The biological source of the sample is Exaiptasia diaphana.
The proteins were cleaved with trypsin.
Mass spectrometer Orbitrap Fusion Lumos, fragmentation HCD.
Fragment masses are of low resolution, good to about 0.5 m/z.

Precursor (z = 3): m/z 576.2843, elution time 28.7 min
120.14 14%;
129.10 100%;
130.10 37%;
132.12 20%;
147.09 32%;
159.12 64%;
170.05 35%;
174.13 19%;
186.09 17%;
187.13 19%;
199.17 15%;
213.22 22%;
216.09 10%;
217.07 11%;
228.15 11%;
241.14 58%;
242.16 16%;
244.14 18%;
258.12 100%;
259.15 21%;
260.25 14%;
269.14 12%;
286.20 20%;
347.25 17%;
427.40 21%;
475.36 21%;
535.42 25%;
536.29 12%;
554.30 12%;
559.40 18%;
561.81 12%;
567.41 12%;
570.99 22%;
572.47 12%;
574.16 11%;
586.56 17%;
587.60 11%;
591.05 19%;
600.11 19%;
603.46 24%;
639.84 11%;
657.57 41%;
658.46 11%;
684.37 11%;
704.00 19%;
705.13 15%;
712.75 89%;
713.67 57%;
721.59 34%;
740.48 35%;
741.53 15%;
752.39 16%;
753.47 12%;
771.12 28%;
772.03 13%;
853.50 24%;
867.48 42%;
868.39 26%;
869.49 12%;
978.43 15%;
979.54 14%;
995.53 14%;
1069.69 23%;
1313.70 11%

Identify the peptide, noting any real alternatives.
WVQDESELHQQSLK
Probability: 99%
Alternatives: n/a

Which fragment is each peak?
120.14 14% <unassigned>;
129.10 100% <y1-18>;
130.10 37% <unassigned>;
132.12 20% <unassigned>;
147.09 32% <y1>;
159.12 64% <immonium W>;
170.05 35% <unassigned>;
174.13 19% <y3(2+)>;
186.09 17% <unassigned>;
187.13 19% <unassigned>;
199.17 15% <unassigned>;
213.22 22% <unassigned>;
216.09 10% <unassigned>;
217.07 11% <unassigned>;
228.15 11% <unassigned>;
241.14 58% <unassigned>;
242.16 16% <unassigned>;
244.14 18% <unassigned>;
258.12 100% <a2>;
259.15 21% <unassigned>;
260.25 14% <y2>;
269.14 12% <unassigned>;
286.20 20% <b2>;
347.25 17% <y3>;
427.40 21% <y7(2+)>;
475.36 21% <y4>;
535.42 25% <y9(2+)>;
536.29 12% <unassigned>;
554.30 12% <unassigned>;
559.40 18% <unassigned>;
561.81 12% <unassigned>;
567.41 12% <unassigned>;
570.99 22% <unassigned>;
572.47 12% <unassigned>;
574.16 11% <unassigned>;
586.56 17% <unassigned>;
587.60 11% <unassigned>;
591.05 19% <y10-18(2+)>;
600.11 19% <y10(2+)>;
603.46 24% <y5>;
639.84 11% <unassigned>;
657.57 41% <y11(2+)>;
658.46 11% <unassigned>;
684.37 11% <unassigned>;
704.00 19% <unassigned>;
705.13 15% <unassigned>;
712.75 89% <unassigned>;
713.67 57% <unassigned>;
721.59 34% <y12(2+)>;
740.48 35% <y6>;
741.53 15% <y6+i>;
752.39 16% <unassigned>;
753.47 12% <unassigned>;
771.12 28% <y13(2+)>;
772.03 13% <unassigned>;
853.50 24% <y7>;
867.48 42% <unassigned>;
868.39 26% <unassigned>;
869.49 12% <unassigned>;
978.43 15% <unassigned>;
979.54 14% <unassigned>;
995.53 14% <unassigned>;
1069.69 23% <y9>;
1313.70 11% <y11>

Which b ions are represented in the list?
b2.